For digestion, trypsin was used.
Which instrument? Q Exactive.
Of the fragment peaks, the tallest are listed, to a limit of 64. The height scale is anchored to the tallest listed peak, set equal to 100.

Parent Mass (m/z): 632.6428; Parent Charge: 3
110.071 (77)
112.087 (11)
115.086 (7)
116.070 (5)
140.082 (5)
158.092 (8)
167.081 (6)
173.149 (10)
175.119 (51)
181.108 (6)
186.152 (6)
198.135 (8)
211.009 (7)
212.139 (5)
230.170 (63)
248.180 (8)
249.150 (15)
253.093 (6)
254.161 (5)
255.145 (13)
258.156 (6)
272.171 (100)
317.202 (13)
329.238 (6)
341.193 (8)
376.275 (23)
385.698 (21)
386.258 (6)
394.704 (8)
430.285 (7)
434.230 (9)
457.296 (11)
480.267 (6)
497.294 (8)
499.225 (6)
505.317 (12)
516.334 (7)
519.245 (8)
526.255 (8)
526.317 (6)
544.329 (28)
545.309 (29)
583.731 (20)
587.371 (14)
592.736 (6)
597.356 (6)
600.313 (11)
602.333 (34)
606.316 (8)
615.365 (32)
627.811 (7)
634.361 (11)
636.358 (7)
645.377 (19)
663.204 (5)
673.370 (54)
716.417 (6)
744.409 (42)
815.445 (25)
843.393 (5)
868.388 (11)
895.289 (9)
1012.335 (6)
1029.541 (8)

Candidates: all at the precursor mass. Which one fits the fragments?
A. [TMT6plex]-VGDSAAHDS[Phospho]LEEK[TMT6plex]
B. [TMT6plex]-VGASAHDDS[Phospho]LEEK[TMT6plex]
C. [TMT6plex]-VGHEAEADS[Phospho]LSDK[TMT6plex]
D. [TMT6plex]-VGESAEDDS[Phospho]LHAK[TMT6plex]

Answer: B, [TMT6plex]-VGASAHDDS[Phospho]LEEK[TMT6plex].

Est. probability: 99%
Ions assigned: Imm-H = 110.07 | intact tag = 230.17 | b5+ = 615.37 | b4+ = 544.33 | y1+ = 376.28 | a5+ = 587.37 | y2+ = 505.32 | y3+ = 634.36 | b3+ = 457.30 | b7++ = 434.23 | b9-H3PO4++ = 526.26 | y9-H3PO4++ = 627.81 | a4+ = 516.33 | b4-H2O+ = 526.32 | b1+ = 329.24 | b5-H2O+ = 597.36 | b2+ = 386.26